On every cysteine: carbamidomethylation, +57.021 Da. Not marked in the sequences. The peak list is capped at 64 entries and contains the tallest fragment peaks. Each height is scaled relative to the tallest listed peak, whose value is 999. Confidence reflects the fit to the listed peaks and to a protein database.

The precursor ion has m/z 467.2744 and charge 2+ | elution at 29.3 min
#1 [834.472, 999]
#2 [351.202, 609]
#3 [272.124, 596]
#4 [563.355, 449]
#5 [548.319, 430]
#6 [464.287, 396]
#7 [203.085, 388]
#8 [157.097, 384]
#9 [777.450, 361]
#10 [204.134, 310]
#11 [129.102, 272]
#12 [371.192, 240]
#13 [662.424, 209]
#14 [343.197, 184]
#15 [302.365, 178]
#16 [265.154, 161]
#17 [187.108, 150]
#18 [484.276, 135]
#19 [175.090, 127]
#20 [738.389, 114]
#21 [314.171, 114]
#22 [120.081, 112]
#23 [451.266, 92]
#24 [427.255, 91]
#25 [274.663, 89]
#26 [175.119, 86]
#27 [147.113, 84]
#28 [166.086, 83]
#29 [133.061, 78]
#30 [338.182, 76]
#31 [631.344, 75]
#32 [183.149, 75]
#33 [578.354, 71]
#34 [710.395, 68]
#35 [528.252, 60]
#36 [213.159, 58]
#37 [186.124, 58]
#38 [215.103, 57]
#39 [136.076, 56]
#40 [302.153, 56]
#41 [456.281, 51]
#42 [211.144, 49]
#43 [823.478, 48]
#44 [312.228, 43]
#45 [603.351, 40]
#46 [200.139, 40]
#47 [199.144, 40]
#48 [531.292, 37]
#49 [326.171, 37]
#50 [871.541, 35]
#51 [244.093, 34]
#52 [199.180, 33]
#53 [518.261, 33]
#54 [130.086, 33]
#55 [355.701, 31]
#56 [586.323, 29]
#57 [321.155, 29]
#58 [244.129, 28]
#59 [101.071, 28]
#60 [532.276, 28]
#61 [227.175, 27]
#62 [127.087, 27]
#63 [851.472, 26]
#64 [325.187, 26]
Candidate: VGDVVLFGK
Confidence in the match: firm
PTMs: none; Formula: C44H72N10O12; Calculated monoisotopic mass: 932.5331 Da; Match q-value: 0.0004; Taxon: Legionella pneumophila; Precursor neutral mass: 932.534 Da; Order not shown by the fragments: none
Marked peaks:
- 147.113: y1
- 204.134: y2
- 351.202: y3
- 464.287: y4
- 563.355: y5
- 662.424: y6
- 777.450: y7
- 834.472: y8
- 157.097: b2
- 272.124: b3
- 371.192: b4
- 130.086: y1-NH3
- 186.124: y2-H2O
- 187.108: y2-NH3
- 129.102: a2
- 244.129: a3
- 343.197: a4
- 199.144: internal VV
- 213.159: internal VL
- 215.103: internal DV
- 312.228: internal VVL
- 314.171: internal DVV
- 427.255: internal DVVL
- 120.081: F immonium

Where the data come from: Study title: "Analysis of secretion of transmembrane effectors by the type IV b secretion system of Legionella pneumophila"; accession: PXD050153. Taxon: Legionella pneumophila. Peptides were generated by digestion with trypsin. Fragment spectra were generated by HCD and measured on Q Exactive.